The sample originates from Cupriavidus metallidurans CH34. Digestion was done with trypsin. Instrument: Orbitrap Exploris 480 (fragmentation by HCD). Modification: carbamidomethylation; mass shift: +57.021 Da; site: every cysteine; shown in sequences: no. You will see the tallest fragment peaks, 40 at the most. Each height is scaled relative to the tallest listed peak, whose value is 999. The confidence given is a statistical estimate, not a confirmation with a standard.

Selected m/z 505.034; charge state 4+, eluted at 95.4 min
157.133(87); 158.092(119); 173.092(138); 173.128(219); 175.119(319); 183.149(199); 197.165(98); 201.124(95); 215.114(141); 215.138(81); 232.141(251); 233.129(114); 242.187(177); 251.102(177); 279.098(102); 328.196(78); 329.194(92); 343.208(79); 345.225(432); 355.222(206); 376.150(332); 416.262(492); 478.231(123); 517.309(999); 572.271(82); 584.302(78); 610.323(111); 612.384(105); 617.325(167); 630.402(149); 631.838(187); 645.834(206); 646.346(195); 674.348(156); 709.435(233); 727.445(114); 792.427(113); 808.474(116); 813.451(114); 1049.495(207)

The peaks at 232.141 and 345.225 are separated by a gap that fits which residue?
Peak-to-peak difference 113.084; matches leucine or isoleucine (L/I), residue mass 113.084.

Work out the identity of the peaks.
* 175.119 = y1+ +R
* 232.141 = y2+ +G
* 345.225 = y3+ +L
* 416.262 = y4+ +A
* 517.309 = y5+ +T
* 727.445 = y7+ +PL
* 242.187 = b2+ +KL
* 617.325 = b5+ +PYD
* 813.451 = b7+ +PV
* 610.323 = b10++ +KDY
* 645.834 = b11++ +A
* 158.092 = y1-NH3+
* 215.114 = y2-NH3+
* 328.196 = y3-NH3+
* 612.384 = y6-H2O+
* 709.435 = y7-H2O+
* 355.222 = y7-H2O++
* 792.427 = b14-H2O++
* 173.092 = TA internal
* 215.138 = LT internal
* 251.102 = YD-CO internal
* 279.098 = YD internal
* 376.150 = PYD internal
* 478.231 = KDYA internal
* 572.271 = PYDPV internal
* 674.348 = PVKDYA internal

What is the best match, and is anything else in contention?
{"KLPYDPVKDYAPLTALGR": "99%"}

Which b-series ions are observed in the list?
b2, b5, b7, b10 and b11.

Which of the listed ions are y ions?
y1, y2, y3, y4, y5 and y7.

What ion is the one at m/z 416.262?
m/z: 416.262 | Ion: y4+ | Description: the last 4 residues (ALGR), charge 1+